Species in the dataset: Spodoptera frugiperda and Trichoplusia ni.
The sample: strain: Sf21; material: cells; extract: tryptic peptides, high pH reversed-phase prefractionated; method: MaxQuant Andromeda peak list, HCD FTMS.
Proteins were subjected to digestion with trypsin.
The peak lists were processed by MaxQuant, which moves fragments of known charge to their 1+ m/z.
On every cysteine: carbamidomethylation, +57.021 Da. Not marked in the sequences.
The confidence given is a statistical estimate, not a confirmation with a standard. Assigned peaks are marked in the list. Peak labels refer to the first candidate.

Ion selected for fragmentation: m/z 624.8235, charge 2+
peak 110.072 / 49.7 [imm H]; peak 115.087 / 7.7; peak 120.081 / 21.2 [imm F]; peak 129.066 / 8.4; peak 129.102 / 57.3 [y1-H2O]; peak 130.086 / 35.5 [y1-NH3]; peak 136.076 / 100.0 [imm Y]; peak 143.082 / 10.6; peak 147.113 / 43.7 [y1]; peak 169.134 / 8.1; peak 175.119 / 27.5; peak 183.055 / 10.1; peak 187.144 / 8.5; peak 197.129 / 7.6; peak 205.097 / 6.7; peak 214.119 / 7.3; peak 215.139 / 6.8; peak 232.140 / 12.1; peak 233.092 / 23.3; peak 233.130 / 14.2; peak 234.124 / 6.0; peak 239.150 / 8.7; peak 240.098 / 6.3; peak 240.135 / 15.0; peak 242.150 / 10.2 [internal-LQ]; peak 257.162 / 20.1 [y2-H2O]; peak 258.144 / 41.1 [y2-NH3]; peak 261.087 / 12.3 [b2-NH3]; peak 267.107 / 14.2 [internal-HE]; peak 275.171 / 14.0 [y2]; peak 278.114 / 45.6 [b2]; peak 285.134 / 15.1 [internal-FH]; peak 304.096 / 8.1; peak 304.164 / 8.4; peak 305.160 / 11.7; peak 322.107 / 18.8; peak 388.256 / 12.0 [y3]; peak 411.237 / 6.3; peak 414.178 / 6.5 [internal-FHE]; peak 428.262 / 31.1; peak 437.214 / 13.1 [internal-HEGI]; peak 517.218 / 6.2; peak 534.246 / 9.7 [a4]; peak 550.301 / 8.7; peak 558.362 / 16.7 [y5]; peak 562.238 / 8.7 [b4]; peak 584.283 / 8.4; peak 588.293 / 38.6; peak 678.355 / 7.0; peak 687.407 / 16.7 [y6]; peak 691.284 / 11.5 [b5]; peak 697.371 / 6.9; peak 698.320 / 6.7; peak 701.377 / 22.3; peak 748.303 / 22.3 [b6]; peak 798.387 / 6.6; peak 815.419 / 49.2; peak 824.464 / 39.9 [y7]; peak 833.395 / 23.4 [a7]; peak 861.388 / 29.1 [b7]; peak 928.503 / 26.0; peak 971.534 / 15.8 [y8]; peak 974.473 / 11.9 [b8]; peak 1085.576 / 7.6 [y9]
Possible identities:
* YNFHEGILQK: very strong
Modifications: none
Elemental formula: C58H85N15O16
Monoisotopic mass: 1247.6299 Da
Precursor error: +2.1 ppm
Intensity explained: 61%
Bond coverage: 9 of 9
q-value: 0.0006
Measured neutral mass: 1247.632 Da
Stretches of unproven order: none